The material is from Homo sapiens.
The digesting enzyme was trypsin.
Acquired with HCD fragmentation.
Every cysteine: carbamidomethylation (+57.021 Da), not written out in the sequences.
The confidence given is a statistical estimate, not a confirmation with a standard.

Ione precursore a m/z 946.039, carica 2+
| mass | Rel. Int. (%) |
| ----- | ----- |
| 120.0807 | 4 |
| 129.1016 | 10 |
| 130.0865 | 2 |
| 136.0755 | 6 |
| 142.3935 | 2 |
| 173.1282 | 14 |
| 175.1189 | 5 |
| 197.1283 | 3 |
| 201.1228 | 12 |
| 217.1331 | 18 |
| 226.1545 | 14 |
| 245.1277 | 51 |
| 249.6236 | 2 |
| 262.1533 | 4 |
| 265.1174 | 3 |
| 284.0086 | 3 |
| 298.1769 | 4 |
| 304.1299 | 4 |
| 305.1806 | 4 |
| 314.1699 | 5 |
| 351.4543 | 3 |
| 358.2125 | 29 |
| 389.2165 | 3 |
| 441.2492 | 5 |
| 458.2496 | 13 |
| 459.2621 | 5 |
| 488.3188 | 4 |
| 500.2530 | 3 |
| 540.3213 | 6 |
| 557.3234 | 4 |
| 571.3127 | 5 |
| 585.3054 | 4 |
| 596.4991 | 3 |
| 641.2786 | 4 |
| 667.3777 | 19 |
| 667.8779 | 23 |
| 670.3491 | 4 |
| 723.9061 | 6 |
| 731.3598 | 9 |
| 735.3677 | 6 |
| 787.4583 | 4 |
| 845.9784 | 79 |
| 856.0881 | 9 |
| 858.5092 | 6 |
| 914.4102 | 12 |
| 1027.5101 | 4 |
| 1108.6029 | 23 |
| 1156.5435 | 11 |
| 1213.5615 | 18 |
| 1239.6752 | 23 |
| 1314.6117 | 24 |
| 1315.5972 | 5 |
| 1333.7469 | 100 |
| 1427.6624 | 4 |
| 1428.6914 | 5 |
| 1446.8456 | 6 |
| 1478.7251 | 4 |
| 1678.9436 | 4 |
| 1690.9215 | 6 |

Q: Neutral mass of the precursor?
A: 1890.063 Da, i.e. (m/z − 1.00728) × 2.

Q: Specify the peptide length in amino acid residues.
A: The peptide is 17 residues long.

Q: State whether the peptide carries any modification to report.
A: The answer is no.

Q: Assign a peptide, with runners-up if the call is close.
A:
- TVPFLPKYSAGLELLSR, probability 99%

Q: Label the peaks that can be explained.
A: 120.0807 immonium F, 136.0755 immonium Y, 173.1282 a2, 175.1189 y1, 197.1283 int(VP), 201.1228 b2, 226.1545 int(PK), 245.1277 y2-NH3, 262.1533 y2, 298.1769 b3, 358.2125 y3-NH3, 389.2165 int(PKY), 488.3188 y4, 540.3213 b5-H2O, 667.3777 y12++, 667.8779 y12++ 13C, 723.9061 y13++, 787.4583 y7, 845.9784 y15++, 858.5092 y8, 1108.6029 y10, 1333.7469 y12, 1446.8456 y13, 1690.9215 y15

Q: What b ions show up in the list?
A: b2 and b3.

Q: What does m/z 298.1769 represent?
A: m/z 298.1769 = b3; the first 3 residues (TVP), charge 1+.